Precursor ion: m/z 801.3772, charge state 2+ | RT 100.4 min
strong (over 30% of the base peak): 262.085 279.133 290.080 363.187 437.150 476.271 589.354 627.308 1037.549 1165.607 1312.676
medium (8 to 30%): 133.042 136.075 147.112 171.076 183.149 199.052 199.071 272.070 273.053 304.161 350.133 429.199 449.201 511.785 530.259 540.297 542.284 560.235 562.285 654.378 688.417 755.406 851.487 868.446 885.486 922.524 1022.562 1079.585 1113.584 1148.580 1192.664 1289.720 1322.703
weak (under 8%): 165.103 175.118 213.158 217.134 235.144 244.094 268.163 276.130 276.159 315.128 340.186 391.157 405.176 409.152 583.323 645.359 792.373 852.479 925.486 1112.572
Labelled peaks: a1 (133.042) | imm Y (136.075) | y1 (147.112) | internal-VL (213.158) | internal-QD (244.094) | a2 (262.085) | b2-H2O (272.070) | b2 (290.080) | internal-QDA (315.128) | internal-DAY (350.133) | y3 (363.187) | internal-FQD (391.157) | internal-EFQ (405.176) | a3 (409.152) | b3 (437.150) | internal-DAYV (449.201) | y4 (476.271) | y5 (589.354) | y6 (688.417) | precursor-H2O++ (792.373) | y7 (851.487) | y8 (922.524) | y9 (1037.549) | y10-NH3 (1148.580) | y10 (1165.607) | y11 (1312.676)
ID: C[+57.0215]EFQDAYVLLSEK
Assignment confidence: 99%
Modifications: carbamidomethylation on C1
Elemental formula: C71H108N16O24S
Calculated monoisotopic mass: 1600.7443 Da
Share of listed intensity explained: 56%
Backbone bonds with an ion: 10 of 12
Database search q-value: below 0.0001
Measured neutral mass: 1600.740 Da

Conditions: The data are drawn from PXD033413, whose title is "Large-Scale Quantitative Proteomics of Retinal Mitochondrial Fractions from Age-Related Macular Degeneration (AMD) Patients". The sample originates from Homo sapiens. The sample: material: retinal pigment epithelium, organelle-enriched fraction; clinical group: no AMD (Minnesota Grading System stage 1). Digestion of the proteins employed trypsin. Instrument = Orbitrap Fusion Lumos.